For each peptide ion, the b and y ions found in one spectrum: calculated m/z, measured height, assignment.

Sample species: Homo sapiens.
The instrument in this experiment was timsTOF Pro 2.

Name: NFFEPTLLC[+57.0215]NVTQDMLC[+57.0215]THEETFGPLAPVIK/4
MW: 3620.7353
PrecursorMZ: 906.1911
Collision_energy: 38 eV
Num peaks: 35
262.119 31 b2
369.250 35 y7^2
397.760 43 y8^2
409.187 40 b3
456.318 26 y4
471.295 35 y9^2
538.230 51 b4
635.282 21 b5
640.439 29 y6
719.390 41 y13^2
736.330 29 b6
737.492 25 y7
769.914 6 y14^2
794.513 32 y8
849.414 44 b7
849.930 35 y15^2
906.472 46 y16^2
941.582 14 y9
962.498 27 b8
971.992 32 y17^2
1029.505 100 y18^2
1042.630 9 y10
1093.535 34 y19^2
1122.529 7 b9
1144.058 31 y20^2
1171.672 19 y11
1193.593 25 y21^2
1236.572 27 b10
1250.614 63 y22^2
1330.630 22 y23^2
1335.640 14 b11
1341.088 22 b22^2
1387.172 18 y24^2
1436.688 12 b12
1437.774 7 y13

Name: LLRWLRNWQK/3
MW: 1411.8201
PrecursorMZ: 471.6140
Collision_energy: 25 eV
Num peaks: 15
275.171 36 y2
419.774 61 b6^2
476.796 63 b7^2
515.783 43 y7^2
569.356 38 b4
569.835 48 b8^2
575.294 39 y4
593.833 31 y8^2
633.865 25 b9^2
650.375 100 y9^2
682.440 4 b5
731.395 15 y5
952.584 47 b7
1030.558 35 y7
1138.663 38 b8

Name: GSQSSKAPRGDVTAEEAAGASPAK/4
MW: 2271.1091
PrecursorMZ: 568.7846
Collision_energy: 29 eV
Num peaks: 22
301.169 39 y7^2
315.203 47 y3
336.687 40 y8^2
402.235 19 y4
473.272 35 y5
530.293 62 y6
536.263 37 b11^2
575.278 32 b6
585.797 15 b12^2
601.330 41 y7
636.321 48 b13^2
646.315 35 b7
671.839 100 b14^2
672.367 53 y8
736.360 33 b15^2
765.381 11 y16^2
800.882 41 b16^2
801.410 22 y9
836.400 34 b17^2
930.453 20 y10
1201.606 28 y13
1342.671 5 b14

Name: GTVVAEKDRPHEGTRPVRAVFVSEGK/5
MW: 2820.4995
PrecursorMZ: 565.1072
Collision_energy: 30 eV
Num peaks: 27
204.134 79 y2
258.145 56 b3
333.177 10 y3
357.213 84 b4
420.209 44 y4
428.250 49 b5
478.762 29 b9^2
496.780 26 y9^2
519.277 53 y5
557.293 28 b6
594.840 57 y11^2
595.817 54 b11^2
660.339 36 b12^2
666.346 100 y6
688.849 30 b13^2
739.373 43 b14^2
751.926 57 y14^2
765.414 51 y7
800.415 36 b8
816.447 29 y15^2
817.424 40 b15^2
836.451 43 y8
915.484 42 b17^2
933.503 32 y17^2
956.516 23 b9
1152.122 22 b21^2
1188.674 16 y11

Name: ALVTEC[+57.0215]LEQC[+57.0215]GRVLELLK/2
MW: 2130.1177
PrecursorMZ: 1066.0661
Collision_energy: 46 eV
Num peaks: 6
615.408 90 y5
870.577 97 y7
916.444 73 b8
927.599 75 y8
1215.688 100 y10
1457.814 75 y12

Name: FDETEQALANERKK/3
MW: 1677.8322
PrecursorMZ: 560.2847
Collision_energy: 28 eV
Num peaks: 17
263.103 27 b2
392.145 31 b3
429.761 30 y7^2
431.309 10 y3
465.280 28 y8^2
493.193 42 b4
529.309 27 y9^2
593.831 25 y10^2
644.354 32 y11^2
674.394 18 y5
708.876 72 y12^2
745.432 17 y6
750.294 22 b6
766.389 100 y13^2
766.871 25 b13^2
821.331 8 b7
929.553 16 y8

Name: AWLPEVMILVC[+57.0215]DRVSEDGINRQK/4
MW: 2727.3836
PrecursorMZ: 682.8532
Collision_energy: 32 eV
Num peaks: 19
258.124 100 b2
358.214 53 y6^2
371.208 25 b3
415.728 66 y7^2
597.303 29 b5
651.350 31 y11^2
658.399 23 y5
696.372 46 b6
708.863 41 y12^2
715.421 26 y6
788.878 8 y13^2
838.413 28 y14^2
894.955 47 y15^2
949.979 32 b16^2
951.497 34 y16^2
1017.017 33 y17^2
1066.551 51 y18^2
1131.073 25 y19^2
1145.591 22 y10

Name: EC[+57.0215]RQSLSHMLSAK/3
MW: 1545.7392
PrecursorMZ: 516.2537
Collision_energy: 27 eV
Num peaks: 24
305.182 50 y3
331.140 67 b5^2
343.686 15 y6^2
387.202 50 y7^2
418.266 43 y4
431.198 49 b7^2
446.182 46 b3
487.260 48 y9^2
499.727 65 b8^2
549.307 55 y5
551.290 44 y10^2
565.247 52 b9^2
621.790 50 b10^2
629.340 46 y11^2
661.272 100 b5
665.306 34 b11^2
686.365 84 y6
700.824 82 b12^2
709.356 31 y12^2
773.397 40 y7
774.356 47 b6
861.388 63 b7
973.514 34 y9
998.447 33 b8

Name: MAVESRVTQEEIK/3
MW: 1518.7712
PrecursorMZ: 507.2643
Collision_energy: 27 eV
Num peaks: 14
260.197 26 y2
302.153 27 b3
389.239 23 y3
423.732 44 y7^2
431.196 37 b4
518.282 28 y4
545.299 26 y9^2
609.820 45 y10^2
659.354 60 y11^2
694.873 100 y12^2
747.388 14 y6
846.457 12 y7
1089.590 13 y9
1131.546 15 b10

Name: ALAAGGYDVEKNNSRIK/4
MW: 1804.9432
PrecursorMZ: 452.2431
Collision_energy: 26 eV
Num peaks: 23
256.166 8 b3
260.197 15 y2
327.203 13 b4
384.224 8 b5
416.298 11 y3
430.259 16 y7^2
494.780 25 y8^2
503.330 10 y4
538.275 11 b11^2
544.315 15 y9^2
601.828 21 y10^2
617.373 13 y5
683.360 24 y11^2
711.870 17 y12^2
731.416 19 y6
740.381 100 y13^2
775.900 34 y14^2
811.418 14 y15^2
859.511 9 y7
988.553 27 y8
1075.542 10 b11
1087.622 6 y9
1202.649 7 y10

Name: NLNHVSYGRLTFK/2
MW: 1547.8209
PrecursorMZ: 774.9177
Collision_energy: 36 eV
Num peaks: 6
578.305 69 b5
721.436 100 y6
884.499 55 y7
971.531 45 y8
1070.599 40 y9
1207.658 89 y10

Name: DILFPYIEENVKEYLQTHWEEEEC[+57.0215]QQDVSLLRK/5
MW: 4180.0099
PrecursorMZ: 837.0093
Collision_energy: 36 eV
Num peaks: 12
229.118 100 b2
342.202 45 b3
358.245 23 y6^2
489.271 46 b4
529.382 39 y4
616.414 38 y5
715.482 26 y6
752.875 55 y12^2
830.509 33 y7
958.568 34 y8
1086.627 16 y9
1094.010 35 y17^2

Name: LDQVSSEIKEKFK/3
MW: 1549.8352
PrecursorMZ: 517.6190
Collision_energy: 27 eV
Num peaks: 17
229.118 20 b2
357.177 42 b3
422.276 23 y3
504.790 25 y8^2
548.306 52 y9^2
551.319 35 y4
597.840 50 y10^2
630.309 18 b6
661.869 35 y11^2
679.414 25 y5
702.872 31 b12^2
719.383 100 y12^2
792.498 15 y6
921.540 27 y7
1008.572 28 y8
1095.604 24 y9
1194.673 8 y10

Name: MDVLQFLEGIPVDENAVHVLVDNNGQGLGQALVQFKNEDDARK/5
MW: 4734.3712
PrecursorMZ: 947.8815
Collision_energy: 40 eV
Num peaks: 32
247.075 100 b2
346.143 46 b3
374.251 47 y3
459.227 43 b4
489.278 26 y4
587.286 56 b5
675.344 22 y11^2
731.886 35 y12^2
734.354 32 b6
767.405 31 y13^2
831.434 54 y14^2
847.438 44 b7
859.945 72 y15^2
916.487 49 y16^2
944.997 75 y17^2
976.481 6 b8
1009.027 48 y18^2
1033.502 46 b9
1037.537 33 y19^2
1094.559 45 y20^2
1110.572 64 b20^2
1122.554 47 y9
1146.586 58 b10
1160.106 54 b21^2
1209.094 71 y22^2
1217.620 41 b22^2
1250.612 13 y10
1258.628 45 y23^2
1274.641 12 b23^2
1360.173 22 b25^2
1433.234 7 y26^2
1452.714 51 b27^2